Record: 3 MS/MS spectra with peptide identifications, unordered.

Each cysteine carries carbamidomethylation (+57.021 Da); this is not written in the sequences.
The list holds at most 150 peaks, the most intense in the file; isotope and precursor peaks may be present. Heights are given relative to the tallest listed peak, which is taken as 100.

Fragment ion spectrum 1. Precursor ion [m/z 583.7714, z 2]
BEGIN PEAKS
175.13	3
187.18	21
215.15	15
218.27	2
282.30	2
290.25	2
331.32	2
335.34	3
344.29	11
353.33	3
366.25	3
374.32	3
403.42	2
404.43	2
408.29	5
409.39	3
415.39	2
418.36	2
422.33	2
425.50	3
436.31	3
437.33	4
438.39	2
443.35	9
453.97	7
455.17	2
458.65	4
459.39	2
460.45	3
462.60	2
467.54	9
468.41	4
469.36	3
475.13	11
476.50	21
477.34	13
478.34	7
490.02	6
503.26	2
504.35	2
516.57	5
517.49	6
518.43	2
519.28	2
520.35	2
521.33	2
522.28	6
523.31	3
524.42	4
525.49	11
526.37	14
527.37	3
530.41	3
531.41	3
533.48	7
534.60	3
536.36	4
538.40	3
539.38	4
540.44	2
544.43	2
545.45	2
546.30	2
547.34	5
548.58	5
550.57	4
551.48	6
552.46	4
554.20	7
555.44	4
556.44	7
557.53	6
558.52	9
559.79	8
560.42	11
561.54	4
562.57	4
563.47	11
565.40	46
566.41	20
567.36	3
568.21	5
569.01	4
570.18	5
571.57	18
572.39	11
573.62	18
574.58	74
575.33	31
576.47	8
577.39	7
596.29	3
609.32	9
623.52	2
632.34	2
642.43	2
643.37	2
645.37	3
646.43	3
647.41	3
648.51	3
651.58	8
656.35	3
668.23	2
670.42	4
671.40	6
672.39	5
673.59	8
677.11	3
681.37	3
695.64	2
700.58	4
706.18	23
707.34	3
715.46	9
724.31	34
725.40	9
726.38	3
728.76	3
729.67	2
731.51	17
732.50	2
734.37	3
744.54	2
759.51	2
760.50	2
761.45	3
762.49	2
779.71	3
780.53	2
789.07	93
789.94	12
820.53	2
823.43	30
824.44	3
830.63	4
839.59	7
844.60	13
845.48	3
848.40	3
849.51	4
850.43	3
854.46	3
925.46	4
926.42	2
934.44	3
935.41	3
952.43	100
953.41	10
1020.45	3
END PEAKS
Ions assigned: 952.43 [y8+], 574.58 [p-H2O++], 724.31 [y6+], 823.43 [y7+], 187.18 [a2+], 215.15 [b2+], 344.29 [b3+], 953.41 [y8+ M+1], 609.32 [y5+], 443.35 [b4+], 725.40 [y6+ M+1], 522.28 [y4+], 408.29 [y3+], 934.44 [y8-H2O+], 1020.45 [b9+], 523.31 [y4+ M+1], 824.44 [y7+ M+1], 645.37 [b6+]
Putative peptide: TIEVDSNTCK
Estimated confidence: very high
Lower-ranked matches: nothing close
Molecular formula: C46H79N13O20S; Calculated mass: 1165.5285 Da; Precursor error: -0.2 ppm; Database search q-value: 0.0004; Species: Magallana gigas; Measured neutral mass: 1165.528 Da

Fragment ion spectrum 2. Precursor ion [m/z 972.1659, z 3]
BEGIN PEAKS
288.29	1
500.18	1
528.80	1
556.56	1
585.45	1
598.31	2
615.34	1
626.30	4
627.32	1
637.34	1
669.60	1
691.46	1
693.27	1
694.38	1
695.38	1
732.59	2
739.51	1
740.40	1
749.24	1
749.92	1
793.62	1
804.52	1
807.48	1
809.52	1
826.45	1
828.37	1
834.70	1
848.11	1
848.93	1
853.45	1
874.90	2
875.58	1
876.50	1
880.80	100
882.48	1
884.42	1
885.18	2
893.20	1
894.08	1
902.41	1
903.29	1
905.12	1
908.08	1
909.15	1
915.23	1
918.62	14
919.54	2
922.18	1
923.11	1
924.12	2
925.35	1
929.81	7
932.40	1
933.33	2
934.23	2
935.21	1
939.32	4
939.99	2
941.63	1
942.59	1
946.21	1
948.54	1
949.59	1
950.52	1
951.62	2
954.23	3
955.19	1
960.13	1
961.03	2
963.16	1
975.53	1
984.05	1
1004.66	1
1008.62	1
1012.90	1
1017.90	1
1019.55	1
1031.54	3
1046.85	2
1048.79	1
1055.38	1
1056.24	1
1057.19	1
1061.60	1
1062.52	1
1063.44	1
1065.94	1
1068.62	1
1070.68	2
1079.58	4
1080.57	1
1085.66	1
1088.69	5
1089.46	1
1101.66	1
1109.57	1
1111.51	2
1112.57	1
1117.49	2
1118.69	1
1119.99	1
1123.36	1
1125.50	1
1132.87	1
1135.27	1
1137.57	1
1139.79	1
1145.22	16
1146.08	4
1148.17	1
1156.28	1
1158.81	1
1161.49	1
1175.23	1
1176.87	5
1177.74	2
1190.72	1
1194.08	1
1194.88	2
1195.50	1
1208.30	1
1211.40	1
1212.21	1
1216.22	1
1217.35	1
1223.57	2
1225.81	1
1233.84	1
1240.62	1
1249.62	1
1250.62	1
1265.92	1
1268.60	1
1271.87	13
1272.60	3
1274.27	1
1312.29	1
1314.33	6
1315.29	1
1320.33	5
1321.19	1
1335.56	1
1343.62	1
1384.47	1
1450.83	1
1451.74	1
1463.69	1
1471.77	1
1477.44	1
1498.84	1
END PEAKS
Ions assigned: 880.80 [y26+++], 1145.22 [y22++], 918.62 [y18++], 1271.87 [y25++], 929.81 [y27+++], 1314.33 [b27++], 1088.69 [y21++], 1176.87 [b12+], 1320.33 [y26++], 1079.58 [b11+], 626.30 [b7+], 1177.74 [b12+ M+1], 1080.57 [b11+ M+1], 627.32 [b7+ M+1]
Putative peptide: AGFPPGVINILPGPGSSIGQAMSEHPDIR
Estimated confidence: high
Lower-ranked matches: nothing close
Molecular formula: C129H204N36O39S; Calculated mass: 2913.4807 Da; Precursor error: -1.7 ppm; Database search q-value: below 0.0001; Species: Magallana gigas; Measured neutral mass: 2913.476 Da

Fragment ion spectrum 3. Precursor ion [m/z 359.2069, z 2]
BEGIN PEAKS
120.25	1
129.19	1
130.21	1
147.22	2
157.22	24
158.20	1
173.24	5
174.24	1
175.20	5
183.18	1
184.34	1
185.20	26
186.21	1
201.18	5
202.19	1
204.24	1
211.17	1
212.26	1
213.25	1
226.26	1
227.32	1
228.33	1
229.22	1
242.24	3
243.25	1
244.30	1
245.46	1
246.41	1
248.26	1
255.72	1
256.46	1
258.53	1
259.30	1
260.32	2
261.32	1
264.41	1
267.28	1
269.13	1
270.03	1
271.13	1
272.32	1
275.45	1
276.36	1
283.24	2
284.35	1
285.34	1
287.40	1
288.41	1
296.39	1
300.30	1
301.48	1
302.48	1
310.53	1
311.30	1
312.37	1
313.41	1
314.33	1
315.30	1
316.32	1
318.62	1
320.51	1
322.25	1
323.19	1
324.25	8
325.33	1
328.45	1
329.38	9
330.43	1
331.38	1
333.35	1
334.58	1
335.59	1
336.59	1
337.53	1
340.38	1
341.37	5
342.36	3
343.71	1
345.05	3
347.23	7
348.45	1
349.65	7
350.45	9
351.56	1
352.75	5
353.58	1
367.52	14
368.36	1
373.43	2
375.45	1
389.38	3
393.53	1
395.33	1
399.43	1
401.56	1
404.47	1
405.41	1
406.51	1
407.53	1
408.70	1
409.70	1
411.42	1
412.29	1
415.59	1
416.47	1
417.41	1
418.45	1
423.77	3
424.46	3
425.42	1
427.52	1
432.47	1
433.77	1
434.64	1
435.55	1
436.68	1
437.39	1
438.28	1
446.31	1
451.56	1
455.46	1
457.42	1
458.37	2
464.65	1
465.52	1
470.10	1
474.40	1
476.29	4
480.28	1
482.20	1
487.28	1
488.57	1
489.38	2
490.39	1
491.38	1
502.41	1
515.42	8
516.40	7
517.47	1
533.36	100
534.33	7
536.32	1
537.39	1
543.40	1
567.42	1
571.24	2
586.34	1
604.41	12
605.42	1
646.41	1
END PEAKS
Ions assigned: 533.36 [y5+], 185.20 [b2+], 157.22 [a2+ or y1-H2O+], 604.41 [y6+], 329.38 [y3+], 350.45 [p-H2O++], 534.33 [y5+ M+1], 175.20 [y1+], 476.29 [y4+], 242.24 [b3+], 389.38 [b4+], 605.42 [y6+ M+1]
Putative peptide: IAGFGPR
Estimated confidence: high
Lower-ranked matches: nothing close
Molecular formula: C33H52N10O8; Calculated mass: 716.3970 Da; Precursor error: +3.2 ppm; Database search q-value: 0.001; Measured neutral mass: 716.399 Da

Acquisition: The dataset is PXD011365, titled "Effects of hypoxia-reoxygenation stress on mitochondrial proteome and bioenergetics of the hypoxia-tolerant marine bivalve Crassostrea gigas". organism=Magallana gigas. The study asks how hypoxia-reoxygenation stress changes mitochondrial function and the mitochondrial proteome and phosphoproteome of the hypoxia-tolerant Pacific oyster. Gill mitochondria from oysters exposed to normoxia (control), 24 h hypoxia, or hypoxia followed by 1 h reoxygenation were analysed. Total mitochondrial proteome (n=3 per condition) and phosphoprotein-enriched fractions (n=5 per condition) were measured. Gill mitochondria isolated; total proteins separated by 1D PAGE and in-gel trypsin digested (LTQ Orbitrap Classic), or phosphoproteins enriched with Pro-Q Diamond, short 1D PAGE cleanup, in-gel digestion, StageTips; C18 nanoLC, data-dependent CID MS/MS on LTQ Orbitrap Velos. The proteins were cleaved with trypsin. Fragments were measured at unit resolution, so match them within 0.5 m/z.